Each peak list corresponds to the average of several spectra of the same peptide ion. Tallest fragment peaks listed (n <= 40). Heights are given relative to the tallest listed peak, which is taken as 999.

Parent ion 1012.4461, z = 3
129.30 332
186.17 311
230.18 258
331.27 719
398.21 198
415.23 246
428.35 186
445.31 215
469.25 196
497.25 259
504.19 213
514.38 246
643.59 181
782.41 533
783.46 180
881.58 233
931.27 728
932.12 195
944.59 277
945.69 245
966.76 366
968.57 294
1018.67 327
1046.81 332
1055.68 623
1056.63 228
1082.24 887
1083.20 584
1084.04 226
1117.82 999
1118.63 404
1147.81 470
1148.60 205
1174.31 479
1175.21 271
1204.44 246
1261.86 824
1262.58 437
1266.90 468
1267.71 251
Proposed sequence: ANDNVDLEEGYDSSKDEVSSVSSYNPSK, probability 90%
Explained intensity: 43%
Bonds covered: 12 of 27
Identified fragments:
186.17 → b2
331.27 → y3
398.21 → b4-NH3
415.23 → b4
428.35 → y4-NH3
445.31 → y4
497.25 → b5-NH3
514.38 → b5
782.41 → y7
783.46 → y7 13C
881.58 → y8
968.57 → y9
1018.67 → y19++
1055.68 → y10
1056.63 → y10 13C
1147.81 → y21++
1204.44 → y22++
1261.86 → y23++

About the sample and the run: The origin of the sample is Zea mays. The data were collected using HCD fragmentation. Fragments were measured at unit resolution, so match them within 0.5 m/z.